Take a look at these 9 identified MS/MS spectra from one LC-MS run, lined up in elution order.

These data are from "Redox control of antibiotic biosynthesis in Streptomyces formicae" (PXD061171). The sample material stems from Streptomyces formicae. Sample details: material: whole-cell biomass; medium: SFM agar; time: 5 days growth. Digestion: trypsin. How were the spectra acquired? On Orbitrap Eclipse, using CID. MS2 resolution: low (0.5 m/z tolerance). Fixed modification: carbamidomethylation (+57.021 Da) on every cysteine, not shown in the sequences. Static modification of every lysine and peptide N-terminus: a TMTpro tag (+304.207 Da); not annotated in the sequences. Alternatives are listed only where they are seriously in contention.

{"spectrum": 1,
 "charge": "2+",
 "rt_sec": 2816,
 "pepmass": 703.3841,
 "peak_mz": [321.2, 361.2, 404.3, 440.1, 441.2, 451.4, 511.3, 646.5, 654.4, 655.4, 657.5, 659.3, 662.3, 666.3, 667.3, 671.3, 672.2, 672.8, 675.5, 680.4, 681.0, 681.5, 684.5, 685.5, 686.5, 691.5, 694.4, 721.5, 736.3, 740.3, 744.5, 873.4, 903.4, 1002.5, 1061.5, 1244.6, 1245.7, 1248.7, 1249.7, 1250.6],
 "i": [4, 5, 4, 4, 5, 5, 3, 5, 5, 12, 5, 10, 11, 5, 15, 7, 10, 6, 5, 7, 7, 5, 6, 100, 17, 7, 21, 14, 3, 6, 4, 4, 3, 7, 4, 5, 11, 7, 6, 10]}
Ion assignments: [(744.5, "y7"), (873.4, "y8"), (1002.5, "y9"), (404.3, "b1"), (662.3, "b3"), (1061.5, "b7"), (655.4, "y6-H2O"), (694.4, "precursor-H2O++")]
ID: VEEAQAEAVR
Probability correct: 0.90
Modifications: only the fixed ones
Matched intensity: 18%
Bond coverage: 4 of 9

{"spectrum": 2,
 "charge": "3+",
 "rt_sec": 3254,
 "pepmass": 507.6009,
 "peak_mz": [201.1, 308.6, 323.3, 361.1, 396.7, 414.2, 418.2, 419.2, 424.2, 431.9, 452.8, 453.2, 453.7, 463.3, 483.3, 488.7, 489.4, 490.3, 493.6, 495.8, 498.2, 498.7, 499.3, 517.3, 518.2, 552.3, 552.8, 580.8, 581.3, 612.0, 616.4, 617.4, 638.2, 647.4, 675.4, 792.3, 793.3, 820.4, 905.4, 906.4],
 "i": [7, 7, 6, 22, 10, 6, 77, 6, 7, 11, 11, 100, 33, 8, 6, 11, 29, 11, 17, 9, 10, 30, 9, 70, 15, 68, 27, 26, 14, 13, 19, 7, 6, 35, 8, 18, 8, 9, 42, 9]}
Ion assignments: [(361.1, "y3"), (418.2, "y4"), (517.3, "y5"), (616.4, "y6"), (308.6, "y6++"), (792.3, "b5"), (396.7, "b5++"), (905.4, "b6"), (453.2, "b6++"), (552.3, "b8++"), (580.8, "b9++"), (419.2, "y4 13C"), (518.2, "y5 13C"), (617.4, "y6 13C"), (793.3, "b5 13C"), (906.4, "b6 13C")]
ID: DEGGELVVGGER
Probability correct: 0.90
Modifications: only the fixed ones
Matched intensity: 60%
Bond coverage: 5 of 11

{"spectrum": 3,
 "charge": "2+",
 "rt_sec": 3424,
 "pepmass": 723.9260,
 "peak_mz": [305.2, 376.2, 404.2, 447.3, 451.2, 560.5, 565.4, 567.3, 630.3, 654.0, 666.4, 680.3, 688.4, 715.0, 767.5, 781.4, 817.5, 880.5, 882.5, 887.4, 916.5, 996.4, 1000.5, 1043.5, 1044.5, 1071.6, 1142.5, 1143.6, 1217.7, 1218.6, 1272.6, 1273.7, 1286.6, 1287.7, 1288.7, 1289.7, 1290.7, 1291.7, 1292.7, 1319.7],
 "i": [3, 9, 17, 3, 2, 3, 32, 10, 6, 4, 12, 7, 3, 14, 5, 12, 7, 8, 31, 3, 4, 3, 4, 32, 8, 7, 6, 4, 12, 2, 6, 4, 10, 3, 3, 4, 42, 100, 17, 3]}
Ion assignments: [(451.2, "y1"), (565.4, "y3"), (680.3, "y4"), (781.4, "y5"), (880.5, "y6"), (1043.5, "y7"), (404.2, "b1"), (567.3, "b2"), (666.4, "b3"), (767.5, "b4"), (882.5, "b5"), (996.4, "b7"), (376.2, "a1"), (715.0, "precursor-H2O++"), (1044.5, "y7 13C")]
ID: VYVTDGGK
Probability correct: 0.99
Modifications: only the fixed ones
Matched intensity: 43%
Bond coverage: 6 of 7

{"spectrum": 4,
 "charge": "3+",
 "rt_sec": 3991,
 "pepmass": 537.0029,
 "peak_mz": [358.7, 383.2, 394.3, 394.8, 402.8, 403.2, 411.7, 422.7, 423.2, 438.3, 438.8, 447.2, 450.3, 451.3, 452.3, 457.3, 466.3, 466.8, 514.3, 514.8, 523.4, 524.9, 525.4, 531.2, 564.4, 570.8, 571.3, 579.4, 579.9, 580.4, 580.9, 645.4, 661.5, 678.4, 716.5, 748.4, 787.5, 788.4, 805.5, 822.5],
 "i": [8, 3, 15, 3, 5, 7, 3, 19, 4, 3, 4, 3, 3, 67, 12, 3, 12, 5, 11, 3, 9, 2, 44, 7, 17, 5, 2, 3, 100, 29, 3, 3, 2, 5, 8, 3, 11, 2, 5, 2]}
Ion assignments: [(451.3, "y1"), (564.4, "y2"), (678.4, "y3"), (822.5, "y5"), (411.7, "y5++"), (447.2, "y6++"), (645.4, "b4"), (716.5, "b5"), (358.7, "b5++"), (787.5, "b6"), (394.3, "b6++"), (422.7, "b7++"), (466.3, "b8++"), (523.4, "b9++"), (579.9, "b10++"), (748.4, "y4-NH3"), (514.3, "b9-H2O++"), (452.3, "y1 13C"), (788.4, "b6 13C")]
ID: VLGAAAGSNLK
Probability correct: 0.99
Modifications: only the fixed ones
Matched intensity: 68%
Bond coverage: 7 of 10

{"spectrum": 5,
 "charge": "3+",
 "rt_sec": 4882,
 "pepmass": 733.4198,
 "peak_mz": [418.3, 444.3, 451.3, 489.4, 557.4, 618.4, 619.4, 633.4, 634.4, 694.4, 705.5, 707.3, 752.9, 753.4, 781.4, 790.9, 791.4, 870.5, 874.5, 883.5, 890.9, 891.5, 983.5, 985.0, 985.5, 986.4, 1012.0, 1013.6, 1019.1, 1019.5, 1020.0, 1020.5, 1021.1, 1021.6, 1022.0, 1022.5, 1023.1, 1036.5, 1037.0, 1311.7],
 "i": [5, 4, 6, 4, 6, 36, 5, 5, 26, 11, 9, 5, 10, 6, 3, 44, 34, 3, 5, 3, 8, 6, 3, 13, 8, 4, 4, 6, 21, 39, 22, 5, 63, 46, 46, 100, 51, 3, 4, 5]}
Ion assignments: [(451.3, "y1"), (694.4, "y3"), (1311.7, "y8"), (790.9, "y10++"), (890.9, "y12++"), (418.3, "b1"), (489.4, "b2"), (618.4, "b3"), (444.3, "b5++"), (557.4, "b7++"), (752.9, "b10++"), (781.4, "b11++"), (874.5, "b12++"), (870.5, "b5-NH3")]
ID: LAELRPEVYEGWK
Probability correct: 0.99
Modifications: only the fixed ones
Matched intensity: 22%
Bond coverage: 8 of 12

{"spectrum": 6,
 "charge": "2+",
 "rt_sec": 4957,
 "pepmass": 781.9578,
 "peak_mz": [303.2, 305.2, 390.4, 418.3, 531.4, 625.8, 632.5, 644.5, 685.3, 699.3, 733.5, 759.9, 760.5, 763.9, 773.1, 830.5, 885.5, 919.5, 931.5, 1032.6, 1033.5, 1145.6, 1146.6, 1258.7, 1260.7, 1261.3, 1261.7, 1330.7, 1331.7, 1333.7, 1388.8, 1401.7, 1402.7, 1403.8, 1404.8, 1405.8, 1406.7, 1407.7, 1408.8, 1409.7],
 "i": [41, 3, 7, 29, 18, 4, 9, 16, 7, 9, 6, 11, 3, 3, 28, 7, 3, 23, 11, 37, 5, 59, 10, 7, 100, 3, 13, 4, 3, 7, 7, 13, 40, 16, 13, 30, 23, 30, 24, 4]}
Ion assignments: [(303.2, "y3"), (644.5, "y6"), (830.5, "y8"), (931.5, "y9"), (1145.6, "y11"), (632.5, "b3"), (733.5, "b4"), (919.5, "b6"), (1260.7, "b9"), (1388.8, "b11"), (390.4, "a1"), (418.3, "b1 or y4"), (531.4, "b2 or y5"), (1032.6, "y10 or b7"), (773.1, "precursor-H2O++"), (1146.6, "y11 13C")]
ID: LLTTGELLDGAR
Probability correct: 0.99
Modifications: only the fixed ones
Matched intensity: 60%
Bond coverage: 6 of 11

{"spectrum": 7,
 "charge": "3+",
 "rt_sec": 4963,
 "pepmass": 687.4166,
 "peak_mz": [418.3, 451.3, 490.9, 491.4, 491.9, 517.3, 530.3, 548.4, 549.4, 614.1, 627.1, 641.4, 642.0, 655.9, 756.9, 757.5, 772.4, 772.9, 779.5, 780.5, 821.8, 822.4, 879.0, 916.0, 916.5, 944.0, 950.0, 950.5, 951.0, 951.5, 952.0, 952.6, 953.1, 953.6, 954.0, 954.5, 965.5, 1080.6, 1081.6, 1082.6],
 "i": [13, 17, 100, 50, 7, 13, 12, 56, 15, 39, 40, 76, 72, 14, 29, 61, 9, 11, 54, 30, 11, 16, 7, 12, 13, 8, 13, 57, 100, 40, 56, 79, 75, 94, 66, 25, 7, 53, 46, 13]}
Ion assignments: [(451.3, "y1"), (490.9, "y3++"), (641.4, "y5++"), (772.9, "y7++"), (822.4, "y8++"), (418.3, "b1"), (517.3, "b2"), (779.5, "b4"), (965.5, "b5"), (1080.6, "b6"), (756.9, "b7++"), (530.3, "y2-H2O"), (548.4, "y2 or y4++"), (780.5, "b4 13C"), (1081.6, "b6 13C")]
ID: LVFDWDKPK
Probability correct: 0.99
Modifications: only the fixed ones
Matched intensity: 35%
Bond coverage: 7 of 8

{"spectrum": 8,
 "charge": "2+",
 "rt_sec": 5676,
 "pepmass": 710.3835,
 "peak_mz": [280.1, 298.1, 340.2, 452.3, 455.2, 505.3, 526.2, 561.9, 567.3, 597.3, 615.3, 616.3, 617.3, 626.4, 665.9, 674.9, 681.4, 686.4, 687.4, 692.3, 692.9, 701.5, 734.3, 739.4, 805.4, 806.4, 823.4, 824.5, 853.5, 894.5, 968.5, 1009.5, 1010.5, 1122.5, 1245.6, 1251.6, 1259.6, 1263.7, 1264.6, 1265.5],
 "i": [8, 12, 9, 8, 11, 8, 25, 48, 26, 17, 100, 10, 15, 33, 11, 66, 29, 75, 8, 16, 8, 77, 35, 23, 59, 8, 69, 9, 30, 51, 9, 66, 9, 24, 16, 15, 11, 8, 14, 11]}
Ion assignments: [(681.4, "y5"), (853.5, "y7"), (968.5, "y8"), (452.3, "b1"), (567.3, "b2"), (739.4, "b4"), (1245.6, "b8"), (701.5, "precursor-H2O++")]
ID: FDGDVLFFR
Probability correct: 0.99
Modifications: only the fixed ones
Matched intensity: 20%
Bond coverage: 4 of 8

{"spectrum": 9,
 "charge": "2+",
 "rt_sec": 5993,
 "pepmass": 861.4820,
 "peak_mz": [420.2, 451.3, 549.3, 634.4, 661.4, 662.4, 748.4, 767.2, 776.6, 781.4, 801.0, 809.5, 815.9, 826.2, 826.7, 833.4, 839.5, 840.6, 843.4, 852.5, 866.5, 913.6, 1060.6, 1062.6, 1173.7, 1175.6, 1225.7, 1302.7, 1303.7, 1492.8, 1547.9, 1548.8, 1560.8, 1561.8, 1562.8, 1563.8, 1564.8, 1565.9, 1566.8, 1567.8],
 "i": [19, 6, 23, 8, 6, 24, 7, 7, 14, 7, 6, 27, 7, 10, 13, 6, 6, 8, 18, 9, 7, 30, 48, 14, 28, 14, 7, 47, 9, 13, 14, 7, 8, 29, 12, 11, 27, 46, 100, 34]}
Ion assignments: [(913.6, "y8"), (1060.6, "y9"), (1173.7, "y10"), (1302.7, "y11"), (420.2, "b1"), (549.3, "b2"), (662.4, "b3"), (809.5, "b4"), (866.5, "b5"), (1062.6, "b7"), (1175.6, "b8"), (1547.9, "b11"), (839.5, "y7-NH3"), (634.4, "a3"), (781.4, "a4"), (852.5, "precursor-H2O++"), (1303.7, "y11 13C"), (1548.8, "b11 13C")]
ID: DEIFGPVLCVLR
Probability correct: 0.99
Modifications: only the fixed ones
Matched intensity: 46%
Bond coverage: 8 of 11